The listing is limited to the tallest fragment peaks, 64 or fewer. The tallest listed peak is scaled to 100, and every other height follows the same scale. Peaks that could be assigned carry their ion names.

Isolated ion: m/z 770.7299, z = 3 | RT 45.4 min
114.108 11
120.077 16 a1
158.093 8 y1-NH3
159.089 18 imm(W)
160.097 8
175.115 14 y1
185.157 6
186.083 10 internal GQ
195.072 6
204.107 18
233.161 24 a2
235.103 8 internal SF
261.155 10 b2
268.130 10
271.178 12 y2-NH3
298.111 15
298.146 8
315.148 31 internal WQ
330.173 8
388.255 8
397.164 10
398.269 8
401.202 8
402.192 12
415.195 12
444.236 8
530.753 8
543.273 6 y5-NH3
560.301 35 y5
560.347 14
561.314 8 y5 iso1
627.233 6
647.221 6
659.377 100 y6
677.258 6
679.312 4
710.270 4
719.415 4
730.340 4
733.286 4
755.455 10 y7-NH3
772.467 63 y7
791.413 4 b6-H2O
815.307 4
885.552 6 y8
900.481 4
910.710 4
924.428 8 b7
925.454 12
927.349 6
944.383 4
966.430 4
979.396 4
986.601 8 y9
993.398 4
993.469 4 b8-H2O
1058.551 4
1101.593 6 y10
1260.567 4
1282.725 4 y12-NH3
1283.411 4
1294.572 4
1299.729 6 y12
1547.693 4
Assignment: FIWQSFDSPTDTLLVGQSLR
Match confidence: 99%
Theoretical neutral mass: 2309.1692 Da
Precursor error: -0.6 ppm
Cleavages seen: 10 of 19
Measured neutral mass: 2309.168 Da
Stretches of unproven order: F1-I2, W3-D7, P9-T10, G16-L19

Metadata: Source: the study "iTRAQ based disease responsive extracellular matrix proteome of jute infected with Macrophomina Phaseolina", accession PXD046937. Organism: Corchorus olitorius. The study asks how the extracellular matrix (cell wall) proteome of jute seedlings changes over time after infection with the stem rot fungus Macrophomina phaseolina. An uninfected control and samples taken at 24, 48 and 96 hours post infection were labelled with iTRAQ 4-plex, pooled, split by SCX into eight fractions and analysed by LC-MS/MS, with four biological replicates described. Experimental condition: run type: fraction series; material: seedling extracellular matrix; extract: CaCl2-extracted cell wall proteins; itraq mix: uninfected control (114), Macrophomina phaseolina infected 24 h (115), 48 h (116), 96 h (117); fraction: SCX fraction 8. Digestion: trypsin. Acquired on TripleTOF 6600.